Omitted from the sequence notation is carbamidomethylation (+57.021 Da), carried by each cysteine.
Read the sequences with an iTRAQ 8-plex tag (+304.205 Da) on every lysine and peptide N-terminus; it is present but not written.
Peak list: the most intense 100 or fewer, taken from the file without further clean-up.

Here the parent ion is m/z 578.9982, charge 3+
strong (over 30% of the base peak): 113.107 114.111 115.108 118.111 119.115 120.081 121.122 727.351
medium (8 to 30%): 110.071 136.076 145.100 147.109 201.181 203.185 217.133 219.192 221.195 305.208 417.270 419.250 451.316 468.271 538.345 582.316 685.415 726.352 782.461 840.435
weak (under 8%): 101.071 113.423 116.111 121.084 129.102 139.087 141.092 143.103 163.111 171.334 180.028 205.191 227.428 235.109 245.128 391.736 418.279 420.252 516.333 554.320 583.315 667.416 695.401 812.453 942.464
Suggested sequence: YGSDIIPFSK (99%)
Modifications: only the fixed ones
Elemental formula: C67[13C]14H127N17[15N]2O22
Share of listed intensity explained: 66%
Bond coverage: 7 of 9
What each peak is:
| m/z | ion |
|---|---|
| 451.316 | y1+ |
| 538.345 | y2+ |
| 685.415 | y3+ |
| 782.461 | y4+ |
| 391.736 | y4++ |
| 468.271 | b1+ |
| 727.351 | b4+ |
| 840.435 | b5+ |
| 217.133 | internal-PF-CO |
| 245.128 | internal-PF |
| 136.076 | imm Y |
| 305.208 | intact tag |
| 113.107 | reporter ion |
| 114.111 | reporter ion |
| 115.108 | reporter ion |
| 116.111 | reporter ion |
| 118.111 | reporter ion |
| 119.115 | reporter ion |
| 121.122 | reporter ion |

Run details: Species of origin: Capra hircus. Recorded for this sample: strain: Anhui white goat; material: ovary; itraq mix: prepubertal and pubertal ovaries. The protein sample was treated with trypsin for digestion. What were the spectra measured on? Q Exactive HF.